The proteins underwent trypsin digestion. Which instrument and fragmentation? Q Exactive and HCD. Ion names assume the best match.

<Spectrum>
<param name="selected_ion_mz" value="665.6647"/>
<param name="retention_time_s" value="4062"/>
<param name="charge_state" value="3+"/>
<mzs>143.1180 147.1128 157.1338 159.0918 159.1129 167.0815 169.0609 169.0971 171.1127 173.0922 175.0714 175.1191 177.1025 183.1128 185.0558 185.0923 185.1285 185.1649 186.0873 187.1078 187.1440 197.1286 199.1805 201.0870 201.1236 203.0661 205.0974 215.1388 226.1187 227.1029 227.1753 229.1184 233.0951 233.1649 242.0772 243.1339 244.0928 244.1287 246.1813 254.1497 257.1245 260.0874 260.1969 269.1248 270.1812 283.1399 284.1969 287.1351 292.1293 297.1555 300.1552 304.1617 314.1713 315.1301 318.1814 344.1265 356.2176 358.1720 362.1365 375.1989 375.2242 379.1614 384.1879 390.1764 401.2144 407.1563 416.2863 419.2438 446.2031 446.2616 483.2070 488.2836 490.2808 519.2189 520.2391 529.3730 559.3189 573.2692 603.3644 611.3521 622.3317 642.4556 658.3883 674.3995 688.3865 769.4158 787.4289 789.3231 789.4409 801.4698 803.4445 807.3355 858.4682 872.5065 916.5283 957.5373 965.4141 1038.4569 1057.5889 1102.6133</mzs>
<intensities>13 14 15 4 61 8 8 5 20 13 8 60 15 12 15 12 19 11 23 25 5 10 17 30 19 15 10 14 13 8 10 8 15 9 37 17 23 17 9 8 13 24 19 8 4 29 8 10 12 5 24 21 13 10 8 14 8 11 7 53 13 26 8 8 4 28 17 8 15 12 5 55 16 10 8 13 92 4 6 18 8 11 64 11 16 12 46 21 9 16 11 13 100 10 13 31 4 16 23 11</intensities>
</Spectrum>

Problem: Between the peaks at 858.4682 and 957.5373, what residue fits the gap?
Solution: The peaks are 99.0691 apart, matching valine (V) with residue mass 99.0684.

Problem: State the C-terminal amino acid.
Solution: Arginine (R)

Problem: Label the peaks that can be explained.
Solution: {"175.0714": "a2", "175.1191": "y1", "185.0558": "b2-H2O", "203.0661": "b2", "242.0772": "b3-H2O", "260.0874": "b3", "284.1969": "VAL internal", "287.1351": "y2-NH3", "292.1293": "SGF internal", "300.1552": "EVA internal", "304.1617": "y2", "314.1713": "LAE internal", "315.1301": "ANE internal", "318.1814": "GFL internal", "358.1720": "y3-NH3", "375.1989": "y3", "379.1614": "a4", "390.1764": "GFAN internal", "407.1563": "b4", "488.2836": "y4", "520.2391": "b5", "559.3189": "y5", "658.3883": "y6", "769.4158": "y7-H2O", "787.4289": "y7", "858.4682": "y8", "957.5373": "y9", "1038.4569": "b10"}

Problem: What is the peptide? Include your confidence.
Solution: DSGFLGFANEVAEVALAER
Estimated confidence: 99%

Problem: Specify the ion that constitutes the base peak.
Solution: What appears at m/z 858.4682 is y8, namely the last 8 residues (AEVALAER), charge 1+.

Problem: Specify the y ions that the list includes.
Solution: y1, y2, y3, y4, y5, y6, y7, y8 and y9.

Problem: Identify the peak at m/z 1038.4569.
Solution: Ion: b10. m/z: 1038.4569. Corresponds to the first 10 residues (DSGFLGFANE), charge 1+.